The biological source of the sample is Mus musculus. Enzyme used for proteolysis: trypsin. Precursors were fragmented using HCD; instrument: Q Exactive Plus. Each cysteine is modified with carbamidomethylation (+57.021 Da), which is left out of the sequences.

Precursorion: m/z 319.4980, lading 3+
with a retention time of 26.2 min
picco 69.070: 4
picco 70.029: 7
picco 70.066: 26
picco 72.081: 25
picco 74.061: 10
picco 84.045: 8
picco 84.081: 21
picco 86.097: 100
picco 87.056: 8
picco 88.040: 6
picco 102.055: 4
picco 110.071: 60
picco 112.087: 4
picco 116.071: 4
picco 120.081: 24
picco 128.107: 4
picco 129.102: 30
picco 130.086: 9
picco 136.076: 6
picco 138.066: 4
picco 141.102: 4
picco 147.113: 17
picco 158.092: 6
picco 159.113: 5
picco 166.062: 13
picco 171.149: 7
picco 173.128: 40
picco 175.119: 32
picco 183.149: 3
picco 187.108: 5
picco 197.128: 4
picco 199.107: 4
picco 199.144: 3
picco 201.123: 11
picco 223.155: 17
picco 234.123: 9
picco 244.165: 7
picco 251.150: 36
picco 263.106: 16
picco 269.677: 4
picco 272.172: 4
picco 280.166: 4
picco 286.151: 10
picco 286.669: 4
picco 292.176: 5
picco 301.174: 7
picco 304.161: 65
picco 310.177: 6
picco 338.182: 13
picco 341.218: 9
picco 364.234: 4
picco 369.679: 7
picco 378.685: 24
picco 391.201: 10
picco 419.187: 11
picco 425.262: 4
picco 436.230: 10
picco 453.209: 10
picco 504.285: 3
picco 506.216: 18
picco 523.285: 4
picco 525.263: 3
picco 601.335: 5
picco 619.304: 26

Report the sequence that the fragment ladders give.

The neutral mass of the precursor (m/z 319.4980, 3+) is 955.472 Da.

y ions in order from the C-terminus, measured from water plus a proton (19.018):
y1 175.119: +156.101 = R
y2 304.161: +129.042 = E
y3 419.187: +115.026 = D
y4 506.216: +87.029 = S
y5 619.304: +113.088 = L/I
Delta (MH+ - last y): 337.18 = an open gap

Stepping through the b ions from the N-terminus, beginning from a proton (1.007):
b2 201.123: +200.116 = a gap that fits L/I + S, or T + V (order open)
b3 338.182: +137.059 = H

Partial sequence: [200.116 Da]HLSDER. L is written for L/I.

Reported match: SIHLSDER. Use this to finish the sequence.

SI weighs 200.116, for the gap of 200.116.
The whole peptide comes to 955.472 Da, against 955.472 measured.

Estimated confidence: 0.99
Interpreted peaks: 84.05: E-H2O immonium, 86.10: L/I immonium, 88.04: D immonium, 102.06: E immonium, 110.07: H immonium, 112.09: R-NH3 immonium, 158.09: y1-NH3+, 173.13: a2+, 175.12: y1+, 201.12: b2+, 223.16: internal IH-CO, 251.15: internal IH, 286.15: y2-H2O+, 304.16: y2+, 338.18: b3+, 364.23: internal IHL, 369.68: y6-H2O++, 378.69: y6++, 419.19: y3+, 453.21: internal HLSD, 506.22: y4+, 619.30: y5+